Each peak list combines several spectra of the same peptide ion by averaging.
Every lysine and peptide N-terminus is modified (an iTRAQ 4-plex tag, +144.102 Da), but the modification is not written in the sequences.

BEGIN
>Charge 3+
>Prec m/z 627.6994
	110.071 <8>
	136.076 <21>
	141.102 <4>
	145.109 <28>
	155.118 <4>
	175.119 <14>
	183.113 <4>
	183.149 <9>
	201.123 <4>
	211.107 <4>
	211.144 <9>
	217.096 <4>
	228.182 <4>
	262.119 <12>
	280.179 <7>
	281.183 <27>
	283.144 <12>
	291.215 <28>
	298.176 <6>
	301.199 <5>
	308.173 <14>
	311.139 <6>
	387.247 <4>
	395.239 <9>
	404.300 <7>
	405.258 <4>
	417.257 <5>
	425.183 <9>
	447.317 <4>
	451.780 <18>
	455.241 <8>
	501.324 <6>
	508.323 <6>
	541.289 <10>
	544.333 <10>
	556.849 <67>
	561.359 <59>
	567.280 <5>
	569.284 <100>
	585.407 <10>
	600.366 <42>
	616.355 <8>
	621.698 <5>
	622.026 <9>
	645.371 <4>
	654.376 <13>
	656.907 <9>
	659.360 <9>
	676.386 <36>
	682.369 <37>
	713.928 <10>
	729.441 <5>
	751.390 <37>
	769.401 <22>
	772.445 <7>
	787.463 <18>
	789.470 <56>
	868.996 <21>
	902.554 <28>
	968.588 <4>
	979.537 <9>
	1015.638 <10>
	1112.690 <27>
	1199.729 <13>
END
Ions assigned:
  175.12 y1+
  447.32 y2+
  561.36 y3+
  281.18 y3++
  676.39 y4+
  789.47 y5+
  395.24 y5++
  902.55 y6+
  451.78 y6++
  1015.64 y7+
  508.32 y7++
  1112.69 y8+
  556.85 y8++
  1199.73 y9+
  600.37 y9++
  656.91 y10++
  713.93 y11++
  787.46 y12++
  308.17 b1+
  455.24 b2+
  569.28 b3+
  682.37 b4+
  769.40 b5+
  979.54 b7+
  544.33 y3-NH3+
  659.36 y4-NH3+
  772.45 y5-NH3+
  751.39 b5-H2O+
  280.18 a1+
  541.29 a3+
  654.38 a4+
  621.70 parent-H2O+++
  622.03 parent-NH3+++
  183.11 internal-IS-H2O
  183.15 internal-PL-CO
  201.12 internal-IS
  211.14 internal-PL
  262.12 internal-FN
  298.18 internal-ISP
  387.25 internal-NK
  136.08 Y immonium
  145.11 cleaved tag
First choice: YFNISPLIIDNKR
Certainty: very high, 99%
Modified residues: only the fixed ones | Elemental formula: C82[13C]6H141N21[15N]2O22 | Monoisotopic mass: 1880.0764 Da | Intensity explained: 84% | Bond coverage: 12 of 12

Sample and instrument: The sample was sourced from Plasmodium falciparum. The peptide ions were fragmented by HCD.